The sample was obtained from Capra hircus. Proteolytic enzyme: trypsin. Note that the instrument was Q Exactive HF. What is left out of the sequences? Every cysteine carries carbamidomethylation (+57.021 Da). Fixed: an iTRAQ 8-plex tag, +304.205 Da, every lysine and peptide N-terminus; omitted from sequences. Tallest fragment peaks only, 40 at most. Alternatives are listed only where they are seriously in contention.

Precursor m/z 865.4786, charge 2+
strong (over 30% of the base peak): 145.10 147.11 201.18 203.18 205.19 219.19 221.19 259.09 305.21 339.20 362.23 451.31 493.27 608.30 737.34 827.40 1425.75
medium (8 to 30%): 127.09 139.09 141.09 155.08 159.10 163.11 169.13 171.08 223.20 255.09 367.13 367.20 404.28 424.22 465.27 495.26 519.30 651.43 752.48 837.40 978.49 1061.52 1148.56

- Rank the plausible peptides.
  GMDEQLTSLK (confident)

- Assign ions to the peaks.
  451.31 y1 | 651.43 y3 | 752.48 y4 | 362.23 b1 | 493.27 b2 | 608.30 b3 | 737.34 b4 | 978.49 b6 | 1061.52 b7-H2O | 1148.56 b8-H2O | 465.27 a2 | 305.21 tag ion

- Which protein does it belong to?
  Utrophin (UTRN, A0A452DQU9), residues 1504 to 1513; the same sequence is also encoded elsewhere (other genes: 10).